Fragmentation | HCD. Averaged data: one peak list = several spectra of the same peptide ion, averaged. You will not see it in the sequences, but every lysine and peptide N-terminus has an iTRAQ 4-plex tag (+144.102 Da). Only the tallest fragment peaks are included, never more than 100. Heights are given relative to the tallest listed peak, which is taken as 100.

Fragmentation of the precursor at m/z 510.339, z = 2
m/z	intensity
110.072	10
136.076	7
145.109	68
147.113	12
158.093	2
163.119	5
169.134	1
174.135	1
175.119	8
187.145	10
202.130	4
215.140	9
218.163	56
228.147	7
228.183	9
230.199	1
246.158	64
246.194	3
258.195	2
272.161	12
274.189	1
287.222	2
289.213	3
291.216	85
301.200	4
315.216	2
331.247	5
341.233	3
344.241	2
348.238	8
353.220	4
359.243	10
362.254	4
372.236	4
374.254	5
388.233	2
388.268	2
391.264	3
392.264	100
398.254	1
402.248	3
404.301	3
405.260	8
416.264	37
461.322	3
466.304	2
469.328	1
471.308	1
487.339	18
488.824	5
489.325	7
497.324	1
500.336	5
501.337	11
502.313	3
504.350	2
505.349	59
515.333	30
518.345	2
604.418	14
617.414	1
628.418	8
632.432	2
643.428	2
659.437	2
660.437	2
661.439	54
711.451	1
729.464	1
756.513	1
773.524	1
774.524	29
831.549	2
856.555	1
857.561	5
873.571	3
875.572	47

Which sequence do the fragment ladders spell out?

The precursor is at m/z 510.339, its charge is 2+, and its neutral mass is 1018.663 Da.

y series, C-terminal residue first, counted from water plus a proton (19.018):
y1 291.216: +272.198 = K(+144.10)
y2 392.264: +101.048 = T
y3 505.349: +113.085 = L/I
y4 604.418: +99.069 = V
y5 661.439: +57.021 = G
y6 774.524: +113.085 = L/I
Final y -> MH+: 245.15 = T with the terminal +144.10

The b ladder begins at 1.007 (a proton) and is read from the N-terminus:
b1 246.158: +245.151 = T with the terminal +144.10
b2 359.243: +113.085 = L/I
b3 416.264: +57.021 = G
b4 515.333: +99.069 = V
b5 628.418: +113.085 = L/I
b6 729.464: +101.046 = T
How far from the last b ion to MH+ minus water? 272.20 = K(+144.10)

So the match is TIGVITK, and its mass works out to 1018.663 Da. Caveat: nothing in these steps tells L from I.

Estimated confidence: very strong
Fragment assignments: 392.264 [y2] | 291.216 [y1] | 145.109 [intact tag] | 246.158 [b1] | 505.349 [y3] | 218.163 [a1] | 661.439 [y5] | 416.264 [b3] | 515.333 [b4] | 774.524 [y6] | 487.339 [y3-H2O] | 604.418 [y4] | 501.337 [prec-H2O 2+] | 359.243 [b2] | 187.145 [int(IT-CO)] | 215.140 [int(IT)] | 628.418 [b5] | 331.247 [a2] | 374.254 [y2-H2O] | 341.233 [b2-H2O] | 388.268 [a3] | 643.428 [y5-H2O] | 711.451 [b6-H2O] | 497.324 [b4-H2O] | 729.464 [b6] | 274.189 [y1-NH3] | 756.513 [y6-H2O] | 398.254 [b3-H2O]